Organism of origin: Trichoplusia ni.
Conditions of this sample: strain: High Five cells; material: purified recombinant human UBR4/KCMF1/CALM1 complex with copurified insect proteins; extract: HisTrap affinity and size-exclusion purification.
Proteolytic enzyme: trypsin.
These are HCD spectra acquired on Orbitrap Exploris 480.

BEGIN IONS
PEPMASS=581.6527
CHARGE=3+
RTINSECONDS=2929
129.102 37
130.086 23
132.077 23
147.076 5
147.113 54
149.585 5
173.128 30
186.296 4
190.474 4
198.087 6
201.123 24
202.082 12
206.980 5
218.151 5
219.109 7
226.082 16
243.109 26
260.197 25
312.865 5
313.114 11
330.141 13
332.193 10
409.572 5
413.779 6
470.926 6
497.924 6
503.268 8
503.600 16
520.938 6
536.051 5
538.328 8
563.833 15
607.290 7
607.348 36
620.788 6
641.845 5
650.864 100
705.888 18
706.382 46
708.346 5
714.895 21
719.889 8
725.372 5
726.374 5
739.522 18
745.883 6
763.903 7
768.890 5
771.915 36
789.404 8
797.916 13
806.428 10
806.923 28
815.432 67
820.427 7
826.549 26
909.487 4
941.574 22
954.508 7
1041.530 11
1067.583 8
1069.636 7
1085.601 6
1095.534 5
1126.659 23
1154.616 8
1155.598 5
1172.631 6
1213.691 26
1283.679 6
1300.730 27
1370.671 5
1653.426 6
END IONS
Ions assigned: {"y1": 147.113, "y2": 260.197, "y6": 739.522, "y7": 826.549, "y7++": 413.779, "y8": 941.574, "y9": 1069.636, "y10": 1126.659, "y10++": 563.833, "y11": 1213.691, "y11++": 607.348, "y12": 1300.730, "y12++": 650.864, "y13++": 714.895, "y14++": 771.915, "y15++": 815.432, "b2": 201.123, "b13": 1370.671, "y1-H2O": 129.102, "y1-NH3": 130.086, "y13-H2O++": 705.888, "y13-NH3++": 706.382, "y15-H2O++": 806.428, "y15-NH3++": 806.923, "b12-NH3++": 620.788, "a2": 173.128, "SN internal": 202.082, "NQ internal": 243.109, "SNQ internal": 330.141}
Likeliest peptide: ISNQSSGQDSPRIILK [high, 99%]
Modified residues: none | Formula: C73H127N23O26 | Explained intensity: 71% | Cleavages seen: 13 of 15 | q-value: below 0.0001 | Observed mass: 1741.936 Da | Order not shown by the fragments: P11-I13